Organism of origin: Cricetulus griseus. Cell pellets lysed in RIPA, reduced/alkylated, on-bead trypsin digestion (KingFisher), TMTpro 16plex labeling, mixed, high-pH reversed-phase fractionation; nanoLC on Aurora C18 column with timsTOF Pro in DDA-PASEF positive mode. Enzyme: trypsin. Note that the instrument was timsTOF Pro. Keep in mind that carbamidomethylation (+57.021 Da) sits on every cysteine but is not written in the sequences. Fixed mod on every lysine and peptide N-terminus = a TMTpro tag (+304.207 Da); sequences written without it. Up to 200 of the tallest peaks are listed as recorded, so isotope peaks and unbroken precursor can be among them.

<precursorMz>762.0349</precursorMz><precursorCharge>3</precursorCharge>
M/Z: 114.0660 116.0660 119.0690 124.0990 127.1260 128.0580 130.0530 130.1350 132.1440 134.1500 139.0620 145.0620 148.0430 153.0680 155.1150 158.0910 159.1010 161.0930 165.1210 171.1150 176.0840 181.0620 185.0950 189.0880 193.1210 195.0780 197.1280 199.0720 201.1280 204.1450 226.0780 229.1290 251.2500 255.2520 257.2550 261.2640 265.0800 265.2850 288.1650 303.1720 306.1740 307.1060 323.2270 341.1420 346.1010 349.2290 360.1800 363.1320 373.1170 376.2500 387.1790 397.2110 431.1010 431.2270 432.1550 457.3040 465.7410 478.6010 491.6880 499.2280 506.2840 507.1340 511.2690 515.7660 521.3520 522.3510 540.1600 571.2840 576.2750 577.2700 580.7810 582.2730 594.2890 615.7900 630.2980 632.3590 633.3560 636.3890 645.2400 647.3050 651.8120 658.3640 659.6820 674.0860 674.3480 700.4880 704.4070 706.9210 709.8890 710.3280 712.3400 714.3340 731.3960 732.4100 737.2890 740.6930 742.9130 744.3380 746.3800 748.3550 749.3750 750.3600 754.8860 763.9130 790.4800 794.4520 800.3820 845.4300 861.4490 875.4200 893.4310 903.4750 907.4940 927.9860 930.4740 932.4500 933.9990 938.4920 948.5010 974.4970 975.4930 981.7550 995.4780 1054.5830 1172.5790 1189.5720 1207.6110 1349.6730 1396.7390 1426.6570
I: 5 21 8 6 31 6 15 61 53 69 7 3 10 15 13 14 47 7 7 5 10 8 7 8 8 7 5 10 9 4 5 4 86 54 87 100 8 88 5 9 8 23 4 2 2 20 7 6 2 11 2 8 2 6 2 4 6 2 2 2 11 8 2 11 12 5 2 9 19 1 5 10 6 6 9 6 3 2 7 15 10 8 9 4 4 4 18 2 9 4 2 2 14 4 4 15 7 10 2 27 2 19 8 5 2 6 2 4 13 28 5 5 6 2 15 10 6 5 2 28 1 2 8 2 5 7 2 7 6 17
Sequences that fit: {"APCDLSM[Oxidation]QSVEVAGTDGAR": "90%"}
Molecular formula: C86[13C]7H155N25[15N]2O35S2; Explained intensity: 27%; Neutral mass: 2283.083 Da
Ion assignments:
303.1720: y3
576.2750: y6
647.3050: y7
746.3800: y8
875.4200: y9
974.4970: y10
1189.5720: y12
376.2500: b1
748.3550: b4
861.4490: b5
158.0910: y1-NH3
229.1290: y2-NH3
930.4740: b6-H2O
740.6930: parent-CH4SO 3+
127.1260: reporter
130.1350: reporter
132.1440: reporter
134.1500: reporter
975.4930: y10 M+1